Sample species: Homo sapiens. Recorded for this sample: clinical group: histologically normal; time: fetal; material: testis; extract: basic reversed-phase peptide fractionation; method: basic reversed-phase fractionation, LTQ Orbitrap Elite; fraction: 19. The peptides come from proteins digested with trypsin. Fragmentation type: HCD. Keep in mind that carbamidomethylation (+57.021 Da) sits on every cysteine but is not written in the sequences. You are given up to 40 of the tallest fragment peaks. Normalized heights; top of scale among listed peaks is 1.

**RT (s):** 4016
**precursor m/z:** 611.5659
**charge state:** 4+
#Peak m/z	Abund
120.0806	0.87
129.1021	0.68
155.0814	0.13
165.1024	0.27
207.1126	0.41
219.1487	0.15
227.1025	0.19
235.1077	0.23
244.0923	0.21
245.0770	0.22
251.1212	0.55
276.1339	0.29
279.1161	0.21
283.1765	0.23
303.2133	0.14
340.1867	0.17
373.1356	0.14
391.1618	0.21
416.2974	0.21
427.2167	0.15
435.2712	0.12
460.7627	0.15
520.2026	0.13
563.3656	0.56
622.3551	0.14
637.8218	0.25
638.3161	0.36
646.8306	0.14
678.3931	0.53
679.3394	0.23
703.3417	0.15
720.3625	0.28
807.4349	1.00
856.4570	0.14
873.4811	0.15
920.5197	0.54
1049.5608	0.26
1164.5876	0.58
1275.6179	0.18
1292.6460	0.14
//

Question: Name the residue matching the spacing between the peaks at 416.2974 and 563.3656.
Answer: Between the peaks lies a gap of 147.0682, matching phenylalanine (F), for which the residue mass is 147.0684.

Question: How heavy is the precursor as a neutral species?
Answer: Evaluating 4 × (m/z − 1.00728) gives 2442.234 Da.

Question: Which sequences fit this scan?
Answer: (+43.01)-KKPEISFMFQDEIEDFLRK
Probability: 99%
Other candidates: nothing close

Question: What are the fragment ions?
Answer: 120.0806 -> imm F; 129.1021 -> y1-H2O; 207.1126 -> int(SF-CO); 227.1025 -> int(PE); 235.1077 -> int(SF); 244.0923 -> int(QD); 245.0770 -> int(DE); 251.1212 -> int(FM-CO); 276.1339 -> int(FQ); 279.1161 -> int(FM); 283.1765 -> b2-NH3; 303.2133 -> y2; 340.1867 -> int(PEI); 373.1356 -> int(QDE); 391.1618 -> int(FQD); 416.2974 -> y3; 427.2167 -> b10+++; 460.7627 -> y7++; 520.2026 -> int(FQDE); 563.3656 -> y4; 622.3551 -> b5-NH3; 637.8218 -> y10-H2O++; 638.3161 -> y10-NH3++; 646.8306 -> y10++; 678.3931 -> y5; 720.3625 -> y11++; 807.4349 -> y6; 856.4570 -> b7-NH3; 873.4811 -> b7; 920.5197 -> y7; 1049.5608 -> y8; 1164.5876 -> y9; 1275.6179 -> y10-NH3; 1292.6460 -> y10

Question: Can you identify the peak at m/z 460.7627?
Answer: Peak at m/z 460.7627, assigned y7++: the last 7 residues (IEDFLRK), charge 2+.